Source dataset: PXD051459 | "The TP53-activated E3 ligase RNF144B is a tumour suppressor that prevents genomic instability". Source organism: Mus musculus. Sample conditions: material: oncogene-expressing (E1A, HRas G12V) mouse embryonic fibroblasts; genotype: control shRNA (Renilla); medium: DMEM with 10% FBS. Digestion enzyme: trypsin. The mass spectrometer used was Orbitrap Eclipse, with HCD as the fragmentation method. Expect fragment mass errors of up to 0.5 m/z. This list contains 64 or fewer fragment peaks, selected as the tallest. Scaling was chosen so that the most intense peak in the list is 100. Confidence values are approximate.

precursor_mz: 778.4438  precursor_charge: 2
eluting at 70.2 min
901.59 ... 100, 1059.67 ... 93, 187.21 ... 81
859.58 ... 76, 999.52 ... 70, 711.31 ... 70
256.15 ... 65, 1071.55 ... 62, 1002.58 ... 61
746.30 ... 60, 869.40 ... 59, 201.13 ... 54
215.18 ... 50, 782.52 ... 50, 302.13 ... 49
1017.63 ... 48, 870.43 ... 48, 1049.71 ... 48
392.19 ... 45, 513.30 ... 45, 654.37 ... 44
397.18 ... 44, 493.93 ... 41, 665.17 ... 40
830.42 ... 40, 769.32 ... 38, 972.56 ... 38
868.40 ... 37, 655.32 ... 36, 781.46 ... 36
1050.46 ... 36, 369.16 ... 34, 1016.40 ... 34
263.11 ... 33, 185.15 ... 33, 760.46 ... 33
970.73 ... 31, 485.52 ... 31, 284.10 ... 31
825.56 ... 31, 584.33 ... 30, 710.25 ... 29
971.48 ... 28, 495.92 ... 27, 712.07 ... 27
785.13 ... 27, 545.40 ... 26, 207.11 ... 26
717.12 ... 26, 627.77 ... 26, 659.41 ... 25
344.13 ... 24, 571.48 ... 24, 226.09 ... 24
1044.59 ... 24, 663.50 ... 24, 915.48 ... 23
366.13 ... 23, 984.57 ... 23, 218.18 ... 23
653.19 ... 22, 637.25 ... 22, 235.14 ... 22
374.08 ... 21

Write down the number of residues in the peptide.
The peptide is 15 residues long.

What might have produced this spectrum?
ALALQSLISNQAQAK
Confidence in the match: confident, 99%

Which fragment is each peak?
b2 (185.15); y2 (218.18); b3 (256.15); b4 (369.16); y7++ (374.08); y5 (545.40); b6 (584.33); y6 (659.41); y7 (746.30); prec-H2O++ (769.32); y8 (859.58); y9 (972.56); y10 (1059.67)

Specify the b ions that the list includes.
b2, b3, b4 and b6.

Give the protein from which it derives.
Importin-8 (Ipo8, Q7TMY7), residues 519 to 533.

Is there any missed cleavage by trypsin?
None present.